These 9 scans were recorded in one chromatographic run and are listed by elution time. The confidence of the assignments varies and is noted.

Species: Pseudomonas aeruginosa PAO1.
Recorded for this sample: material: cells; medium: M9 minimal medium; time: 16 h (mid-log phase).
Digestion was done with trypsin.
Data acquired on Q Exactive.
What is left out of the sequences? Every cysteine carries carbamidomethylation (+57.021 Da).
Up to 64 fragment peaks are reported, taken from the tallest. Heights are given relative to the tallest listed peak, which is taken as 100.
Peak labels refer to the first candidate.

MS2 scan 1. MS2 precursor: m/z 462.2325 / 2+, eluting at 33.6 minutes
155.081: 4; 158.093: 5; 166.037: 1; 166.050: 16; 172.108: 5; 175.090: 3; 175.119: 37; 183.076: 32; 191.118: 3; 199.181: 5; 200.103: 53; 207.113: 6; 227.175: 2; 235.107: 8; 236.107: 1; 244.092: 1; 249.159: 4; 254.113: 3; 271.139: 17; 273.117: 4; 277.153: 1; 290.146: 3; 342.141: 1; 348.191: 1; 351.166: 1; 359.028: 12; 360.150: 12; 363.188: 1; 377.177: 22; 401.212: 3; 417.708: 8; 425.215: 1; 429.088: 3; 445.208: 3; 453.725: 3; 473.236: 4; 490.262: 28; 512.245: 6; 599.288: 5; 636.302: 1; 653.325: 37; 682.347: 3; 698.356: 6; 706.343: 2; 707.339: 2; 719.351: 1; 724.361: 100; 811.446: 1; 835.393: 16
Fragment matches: 158.093 is y1-NH3+; 172.108 is a2+; 175.119 is y1+; 183.076 is b2-NH3+; 200.103 is b2+; 207.113 is internal AY-CO; 235.107 is internal AY; 249.159 is internal YI-CO; 254.113 is b3-NH3+; 271.139 is b3+; 273.117 is y2-NH3+; 277.153 is internal YI; 290.146 is y2+; 348.191 is internal AYI; 360.150 is y3-NH3+; 377.177 is y3+; 417.708 is y7-H2O++; 473.236 is y4-NH3+; 490.262 is y4+; 636.302 is y5-NH3+; 653.325 is y5+; 707.339 is y6-NH3+; 724.361 is y6+; 835.393 is y7-NH3+
Best hit: AQAYISDR
Estimated confidence: 99%
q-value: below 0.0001

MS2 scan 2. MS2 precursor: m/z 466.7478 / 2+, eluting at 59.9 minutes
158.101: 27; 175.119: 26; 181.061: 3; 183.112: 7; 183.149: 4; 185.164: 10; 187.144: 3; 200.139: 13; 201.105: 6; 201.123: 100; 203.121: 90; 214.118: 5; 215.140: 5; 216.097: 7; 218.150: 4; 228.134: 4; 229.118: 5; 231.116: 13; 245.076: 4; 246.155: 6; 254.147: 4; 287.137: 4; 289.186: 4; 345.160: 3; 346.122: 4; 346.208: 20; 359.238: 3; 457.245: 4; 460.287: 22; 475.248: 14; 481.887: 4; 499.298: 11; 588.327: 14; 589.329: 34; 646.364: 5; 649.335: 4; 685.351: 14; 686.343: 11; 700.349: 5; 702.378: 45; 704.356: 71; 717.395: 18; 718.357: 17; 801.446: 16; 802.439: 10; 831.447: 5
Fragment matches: 200.139 is y2-H2O+; 201.123 is y2-NH3+; 203.121 is a2+; 214.118 is internal VN; 218.150 is y2+; 228.134 is internal NL; 231.116 is b2+; 289.186 is y3+; 345.160 is b3+; 346.208 is y4+; 457.245 is y5-H2O+; 475.248 is y5+; 588.327 is y6+; 685.351 is y7-NH3+; 702.378 is y7+; 801.446 is y8+
Best hit: MVNLEGAAK
Estimated confidence: 99%
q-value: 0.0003
Likely also present: DLDETIAR (2+), giving 175.119 is y1+; 229.118 is b2+; 246.155 is y2+; 359.238 is y3+; 460.287 is y4+; 589.329 is y5+; 704.356 is y6+

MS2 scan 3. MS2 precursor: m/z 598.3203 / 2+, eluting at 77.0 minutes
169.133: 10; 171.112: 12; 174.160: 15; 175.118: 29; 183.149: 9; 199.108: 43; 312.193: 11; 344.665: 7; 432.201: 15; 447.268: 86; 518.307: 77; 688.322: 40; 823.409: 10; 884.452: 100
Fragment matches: 171.112 is a2+; 175.118 is y1+; 199.108 is b2+; 312.193 is b3+; 344.665 is y6++; 688.322 is y6+; 884.452 is y8+
Best hit: TPIPVPTEADR
Estimated confidence: 90%
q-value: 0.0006

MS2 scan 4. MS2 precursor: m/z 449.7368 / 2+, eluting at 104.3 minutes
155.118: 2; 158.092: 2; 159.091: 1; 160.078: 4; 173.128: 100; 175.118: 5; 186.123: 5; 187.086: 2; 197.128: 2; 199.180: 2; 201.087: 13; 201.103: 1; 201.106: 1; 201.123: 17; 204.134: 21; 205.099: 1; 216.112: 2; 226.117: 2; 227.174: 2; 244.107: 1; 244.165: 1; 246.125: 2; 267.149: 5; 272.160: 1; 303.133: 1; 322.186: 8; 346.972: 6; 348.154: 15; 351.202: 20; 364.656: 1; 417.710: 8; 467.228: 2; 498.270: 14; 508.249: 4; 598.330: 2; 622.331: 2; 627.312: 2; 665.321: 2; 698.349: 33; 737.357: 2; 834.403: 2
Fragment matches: 173.128 is a2+; 186.123 is y2-H2O+; 201.087 is internal AE; 201.123 is b2+; 204.134 is y2+; 205.099 is internal FG; 244.165 is a3+; 272.160 is b3+; 348.154 is internal AEF; 351.202 is y3+; 498.270 is y4+; 627.312 is y5+; 698.349 is y6+
Best hit: TVAEFFGK
Estimated confidence: 99%
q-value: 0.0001

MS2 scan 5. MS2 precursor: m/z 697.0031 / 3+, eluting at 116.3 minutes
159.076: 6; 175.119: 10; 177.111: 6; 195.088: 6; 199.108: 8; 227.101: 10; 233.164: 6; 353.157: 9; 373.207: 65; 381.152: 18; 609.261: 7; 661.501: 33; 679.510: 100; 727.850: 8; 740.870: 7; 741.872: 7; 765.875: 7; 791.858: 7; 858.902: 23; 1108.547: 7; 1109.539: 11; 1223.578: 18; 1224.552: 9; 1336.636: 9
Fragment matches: 159.076 is a2+; 195.088 is internal GH; 199.108 is internal PE-CO; 227.101 is internal PE; 353.157 is a4+; 373.207 is y3+; 381.152 is b4+; 609.261 is b6+; 727.850 is b13++; 740.870 is y12++; 858.902 is b15++; 1108.547 is y9-H2O+; 1223.578 is y10+
Best hit: DAGHIDTRPVTQYFDPEK
Estimated confidence: 90%
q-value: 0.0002

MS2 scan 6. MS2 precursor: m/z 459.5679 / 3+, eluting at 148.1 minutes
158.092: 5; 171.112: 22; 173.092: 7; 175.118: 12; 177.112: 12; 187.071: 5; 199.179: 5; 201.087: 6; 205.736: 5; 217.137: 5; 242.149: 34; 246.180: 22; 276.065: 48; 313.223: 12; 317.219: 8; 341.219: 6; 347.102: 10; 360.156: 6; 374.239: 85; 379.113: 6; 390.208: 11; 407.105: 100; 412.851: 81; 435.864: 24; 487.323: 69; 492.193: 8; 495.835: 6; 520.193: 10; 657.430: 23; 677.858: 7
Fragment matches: 171.112 is internal GI; 173.092 is internal AE-CO; 187.071 is internal EG; 201.087 is internal AE; 242.149 is internal IGA; 246.180 is y2+; 276.065 is b2+; 317.219 is y3+; 341.219 is internal GIIG; 360.156 is internal DMI; 374.239 is y4+; 379.113 is a3+; 407.105 is b3+; 487.323 is y5+; 492.193 is a4+; 520.193 is b4+; 657.430 is y7+
Best hit: CDMIAEGIIGAVK
Estimated confidence: 99%
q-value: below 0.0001

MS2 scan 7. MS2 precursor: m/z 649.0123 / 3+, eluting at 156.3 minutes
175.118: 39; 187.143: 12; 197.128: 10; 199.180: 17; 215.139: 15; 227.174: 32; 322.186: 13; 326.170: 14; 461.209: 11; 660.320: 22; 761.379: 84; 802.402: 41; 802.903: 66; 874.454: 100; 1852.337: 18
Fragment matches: 175.118 is y1+; 187.143 is a2+; 197.128 is b2-H2O+; 215.139 is b2+; 326.170 is b3-H2O+; 660.320 is y5+; 761.379 is y6+; 874.454 is y7+
Best hit: ITELTATQNVITNELER
Estimated confidence: 90%
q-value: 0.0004

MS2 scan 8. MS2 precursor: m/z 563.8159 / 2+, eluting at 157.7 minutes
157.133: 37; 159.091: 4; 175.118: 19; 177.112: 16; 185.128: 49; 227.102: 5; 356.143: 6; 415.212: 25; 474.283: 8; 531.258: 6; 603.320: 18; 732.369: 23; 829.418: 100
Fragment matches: 157.133 is a2+; 159.091 is immonium W; 175.118 is y1+; 185.128 is b2+; 227.102 is internal PE; 356.143 is internal PEE; 415.212 is y6++; 474.283 is y3+; 603.320 is y4+; 732.369 is y5+; 829.418 is y6+
Best hit: ALIPEEWLR
Estimated confidence: 99%
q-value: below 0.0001

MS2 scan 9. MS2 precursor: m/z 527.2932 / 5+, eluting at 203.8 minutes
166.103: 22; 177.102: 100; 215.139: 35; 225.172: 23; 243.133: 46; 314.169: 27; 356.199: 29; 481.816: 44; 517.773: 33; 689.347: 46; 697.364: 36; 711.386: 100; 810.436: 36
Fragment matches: 215.139 is a2+; 243.133 is b2+; 314.169 is b3+; 356.199 is y6++; 711.386 is y6+
Best hit: IEALELQNLLEVAEATAIAAEHRK
Estimated confidence: 60%